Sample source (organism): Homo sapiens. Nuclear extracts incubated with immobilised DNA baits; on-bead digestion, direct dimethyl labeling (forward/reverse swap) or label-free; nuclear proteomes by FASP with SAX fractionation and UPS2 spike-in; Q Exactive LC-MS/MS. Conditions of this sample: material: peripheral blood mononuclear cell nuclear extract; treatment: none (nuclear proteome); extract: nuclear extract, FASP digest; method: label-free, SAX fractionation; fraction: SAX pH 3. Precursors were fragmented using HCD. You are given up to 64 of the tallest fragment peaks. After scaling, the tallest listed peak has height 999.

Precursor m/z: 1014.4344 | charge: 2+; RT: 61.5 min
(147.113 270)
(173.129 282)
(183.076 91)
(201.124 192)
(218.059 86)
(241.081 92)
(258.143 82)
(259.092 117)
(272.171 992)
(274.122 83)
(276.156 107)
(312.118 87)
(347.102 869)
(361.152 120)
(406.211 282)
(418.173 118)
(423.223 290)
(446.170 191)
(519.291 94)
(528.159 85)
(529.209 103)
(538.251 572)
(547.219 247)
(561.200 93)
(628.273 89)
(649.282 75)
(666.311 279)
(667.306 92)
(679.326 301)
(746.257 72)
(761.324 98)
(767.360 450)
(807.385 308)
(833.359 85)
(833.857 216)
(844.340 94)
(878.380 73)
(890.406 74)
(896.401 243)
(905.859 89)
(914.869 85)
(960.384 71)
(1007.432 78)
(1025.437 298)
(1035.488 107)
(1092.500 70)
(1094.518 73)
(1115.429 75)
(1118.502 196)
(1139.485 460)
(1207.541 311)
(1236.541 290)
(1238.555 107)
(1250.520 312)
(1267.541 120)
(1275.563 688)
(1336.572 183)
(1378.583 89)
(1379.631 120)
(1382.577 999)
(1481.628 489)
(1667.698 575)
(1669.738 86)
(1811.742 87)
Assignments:
| m/z | ion |
|---|---|
| 147.11 | y1 |
| 173.13 | a2 |
| 201.12 | b2 |
| 218.06 | int(C[Carbamidomethyl]G) |
| 241.08 | int(EE-H2O) |
| 258.14 | y2-H2O |
| 259.09 | int(EE) |
| 274.12 | int(LC[Carbamidomethyl]) |
| 276.16 | y2 |
| 347.10 | int(C[Carbamidomethyl]GE) |
| 361.15 | b3 |
| 418.17 | b4 |
| 423.22 | y3 |
| 446.17 | int(C[Carbamidomethyl]GEV) |
| 529.21 | b5-H2O |
| 538.25 | y4 |
| 547.22 | b5 |
| 628.27 | b6-H2O |
| 649.28 | y5-NH3 |
| 666.31 | y5 |
| 761.32 | b7 |
| 767.36 | y6 |
| 878.38 | y7-H2O |
| 896.40 | y7 |
| 905.86 | y15-NH3²⁺ |
| 1007.43 | y8-H2O |
| 1025.44 | y8 |
| 1115.43 | b10-NH3 |
| 1139.49 | y9 |
| 1250.52 | y10-NH3 |
| 1267.54 | y10 |
| 1382.58 | y11 |
| 1481.63 | y12 |
| 1667.70 | y14 |
Interpretation: SLC[Carbamidomethyl]GEVDQNEETQDFEK
Estimated confidence: high
Elemental formula: C82H126N22O36S
Monoisotopic mass: 2026.8426 Da
Protein: Lysine-specific demethylase 2A (KDM2A, Q9Y2K7)
Protein positions: 621-637
Measured neutral mass: 2026.854 Da
Residues whose order the peaks leave open: S1-L2